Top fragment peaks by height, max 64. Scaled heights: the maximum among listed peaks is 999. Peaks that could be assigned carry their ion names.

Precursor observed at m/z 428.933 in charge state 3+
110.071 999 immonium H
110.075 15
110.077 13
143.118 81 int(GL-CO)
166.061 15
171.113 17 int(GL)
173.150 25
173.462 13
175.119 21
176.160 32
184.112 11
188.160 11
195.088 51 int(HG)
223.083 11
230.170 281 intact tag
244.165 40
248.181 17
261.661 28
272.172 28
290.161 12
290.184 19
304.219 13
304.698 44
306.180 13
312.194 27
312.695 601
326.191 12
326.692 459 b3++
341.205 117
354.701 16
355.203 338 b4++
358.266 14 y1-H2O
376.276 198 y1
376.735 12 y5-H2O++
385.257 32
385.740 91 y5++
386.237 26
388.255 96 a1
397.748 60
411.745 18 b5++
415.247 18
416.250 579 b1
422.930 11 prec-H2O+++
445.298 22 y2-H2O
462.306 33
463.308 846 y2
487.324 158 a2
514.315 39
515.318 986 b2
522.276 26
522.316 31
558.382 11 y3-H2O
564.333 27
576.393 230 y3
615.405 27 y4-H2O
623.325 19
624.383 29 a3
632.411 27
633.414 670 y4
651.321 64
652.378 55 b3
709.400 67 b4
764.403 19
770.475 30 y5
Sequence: (tmt)-WVHGLSK(tmt)
Confidence: 0.99
Molecular formula: C55[13C]8H99N13[15N]2O13; Monoisotopic mass: 1283.7756 Da; Intensity explained: 80%; Bond coverage: 6 of 6; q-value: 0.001; Observed mass: 1283.777 Da; Order not shown by the fragments: none

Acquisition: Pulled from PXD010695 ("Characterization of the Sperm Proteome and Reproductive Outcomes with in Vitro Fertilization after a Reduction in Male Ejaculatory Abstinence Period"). The sample was sourced from Homo sapiens. Sample conditions: material: sperm from semen; clinical group: normal. The digest was prepared with trypsin. Instrument: Orbitrap Fusion (fragmentation by HCD).